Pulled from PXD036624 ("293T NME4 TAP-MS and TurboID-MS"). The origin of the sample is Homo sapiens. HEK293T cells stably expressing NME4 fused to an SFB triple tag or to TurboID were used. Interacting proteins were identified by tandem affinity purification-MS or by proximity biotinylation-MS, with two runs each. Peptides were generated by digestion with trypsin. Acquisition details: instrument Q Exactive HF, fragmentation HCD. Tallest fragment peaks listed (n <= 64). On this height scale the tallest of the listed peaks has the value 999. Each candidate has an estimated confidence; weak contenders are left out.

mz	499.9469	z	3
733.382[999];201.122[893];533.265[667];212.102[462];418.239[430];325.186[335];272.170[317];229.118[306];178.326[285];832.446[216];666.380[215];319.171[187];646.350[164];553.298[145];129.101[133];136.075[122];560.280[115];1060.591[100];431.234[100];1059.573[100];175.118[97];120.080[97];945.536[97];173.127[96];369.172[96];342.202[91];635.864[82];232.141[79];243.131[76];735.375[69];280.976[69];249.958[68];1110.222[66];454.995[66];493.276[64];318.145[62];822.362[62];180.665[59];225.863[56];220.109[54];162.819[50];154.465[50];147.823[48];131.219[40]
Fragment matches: 175.118 = y(1) | 201.122 = a(2) | 212.102 = int. PN | 229.118 = b(2) | 232.141 = y(2) | 319.171 = y(3) | 325.186 = int. LPN | 342.202 = b(3) | 418.239 = y(4) | 533.265 = y(5) | 553.298 = b(5) | 646.350 = y(6) | 666.380 = b(6) | 733.382 = y(7) | 832.446 = y(8) | 945.536 = y(9) | 1059.573 = y(10)
Putative peptide: DILPNLVSLDVSGR, 99%
Mods: none; Monoisotopic mass: 1496.8199 Da; Precursor error: -0.7 ppm; Matched intensity: 69%; Backbone bonds with an ion: 12 of 13; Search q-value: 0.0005; Source protein: Protein zyg-11 homolog B (ZYG11B, Q9C0D3); Residues: 263-276; Precursor neutral mass: 1496.819 Da